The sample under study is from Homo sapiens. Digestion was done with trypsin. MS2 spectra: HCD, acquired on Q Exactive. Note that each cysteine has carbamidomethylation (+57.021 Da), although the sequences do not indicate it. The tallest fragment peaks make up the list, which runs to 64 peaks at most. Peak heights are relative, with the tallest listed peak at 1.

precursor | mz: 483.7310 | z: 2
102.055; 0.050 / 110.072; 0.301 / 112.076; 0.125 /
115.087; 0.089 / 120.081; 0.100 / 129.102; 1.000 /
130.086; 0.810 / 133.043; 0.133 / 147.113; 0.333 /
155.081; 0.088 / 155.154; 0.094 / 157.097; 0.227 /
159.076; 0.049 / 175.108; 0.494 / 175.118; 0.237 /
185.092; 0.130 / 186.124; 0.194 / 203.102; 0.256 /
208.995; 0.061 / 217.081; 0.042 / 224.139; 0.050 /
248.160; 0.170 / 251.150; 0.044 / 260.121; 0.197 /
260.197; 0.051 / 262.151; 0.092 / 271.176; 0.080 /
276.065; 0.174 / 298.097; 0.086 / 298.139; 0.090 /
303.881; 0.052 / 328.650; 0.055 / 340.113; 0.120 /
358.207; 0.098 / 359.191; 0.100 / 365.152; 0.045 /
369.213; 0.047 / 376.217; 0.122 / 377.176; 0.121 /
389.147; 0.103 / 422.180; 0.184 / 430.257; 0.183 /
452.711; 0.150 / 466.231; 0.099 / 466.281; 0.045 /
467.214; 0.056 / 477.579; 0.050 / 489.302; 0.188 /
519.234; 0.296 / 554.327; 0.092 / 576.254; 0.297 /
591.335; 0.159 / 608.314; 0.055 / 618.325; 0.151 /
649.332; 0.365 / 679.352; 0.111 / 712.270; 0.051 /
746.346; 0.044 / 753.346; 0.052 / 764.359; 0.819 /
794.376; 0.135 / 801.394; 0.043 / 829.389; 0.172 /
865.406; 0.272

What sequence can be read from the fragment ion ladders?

The precursor m/z of 483.7310 at charge 2+ translates to a neutral mass of 965.447 Da.

y series, read from the C-terminus, starting from water plus a proton (19.018):
y1 147.113: +128.095 = K
y2 248.160: +101.047 = T
y3 376.217: +128.057 = Q
y4 489.302: +113.085 = L/I
y5 649.332: +160.030 = C(+57.02)
y6 764.359: +115.027 = D
y7 865.406: +101.047 = T
The gap from the last y ion to the whole peptide (MH+) is 101.05, which corresponds to T

The match is TTDCLQTK (calculated mass 965.449 Da). These steps cannot tell L from I.

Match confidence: 99%
Fragment annotation: 129.10 [y1-H2O], 764.36 [y6], 130.09 [y1-NH3], 175.11 [a2], 649.33 [y5], 147.11 [y1], 865.41 [y7], 203.10 [b2], 489.30 [y4], 248.16 [y2], 133.04 [immonium C(cam)], 185.09 [b2-H2O], 376.22 [y3], 389.15 [int(DCL)], 359.19 [y3-NH3], 358.21 [y3-H2O], 746.35 [y6-H2O]